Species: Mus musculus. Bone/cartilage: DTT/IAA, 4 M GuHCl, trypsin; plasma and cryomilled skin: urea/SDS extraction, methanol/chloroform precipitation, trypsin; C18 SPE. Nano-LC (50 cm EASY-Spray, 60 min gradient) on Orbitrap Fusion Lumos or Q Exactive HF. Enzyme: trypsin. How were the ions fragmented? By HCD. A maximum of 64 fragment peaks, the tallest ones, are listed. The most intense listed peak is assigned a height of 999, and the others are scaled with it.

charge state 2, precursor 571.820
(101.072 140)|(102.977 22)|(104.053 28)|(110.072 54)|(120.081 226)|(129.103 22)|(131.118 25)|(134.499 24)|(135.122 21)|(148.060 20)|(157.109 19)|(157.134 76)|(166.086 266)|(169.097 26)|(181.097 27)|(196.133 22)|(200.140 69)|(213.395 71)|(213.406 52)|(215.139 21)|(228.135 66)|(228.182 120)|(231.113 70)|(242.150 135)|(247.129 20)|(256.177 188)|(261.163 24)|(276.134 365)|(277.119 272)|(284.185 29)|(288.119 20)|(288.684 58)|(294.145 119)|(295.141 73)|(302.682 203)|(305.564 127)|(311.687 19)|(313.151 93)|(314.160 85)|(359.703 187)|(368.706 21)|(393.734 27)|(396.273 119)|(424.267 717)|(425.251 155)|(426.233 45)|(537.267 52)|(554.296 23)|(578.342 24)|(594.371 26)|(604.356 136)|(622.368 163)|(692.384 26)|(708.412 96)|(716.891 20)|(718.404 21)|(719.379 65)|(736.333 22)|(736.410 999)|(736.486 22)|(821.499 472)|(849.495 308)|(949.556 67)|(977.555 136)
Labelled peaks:
166.086 y1
294.145 y2
719.379 y6
256.177 b2
424.267 b4
261.163 b5²⁺
622.368 b6
311.687 b6²⁺
736.410 b7
368.706 b7²⁺
849.495 b8
425.251 b8²⁺
977.555 b9
276.134 y2-H2O
277.119 y2-NH3
604.356 b6-H2O
302.682 b6-H2O²⁺
718.404 b7-H2O
359.703 b7-H2O²⁺
228.182 a2
396.273 a4
594.371 a6
708.412 a7
821.499 a8
949.556 a9
169.097 internal-PA
200.140 internal-NL-CO
228.135 internal-NL
242.150 internal-LQ
295.141 internal-PTN-H2O
313.151 internal-PTN
426.233 internal-PTNL
554.296 internal-PTNLQ
101.072 imm Q
120.081 imm F
Likeliest peptide: RVPAPTNLQF 0.99
Modified residues: none; Calculated mass: 1141.6244 Da; Matched intensity: 85%; Termini: one end was not made by the enzyme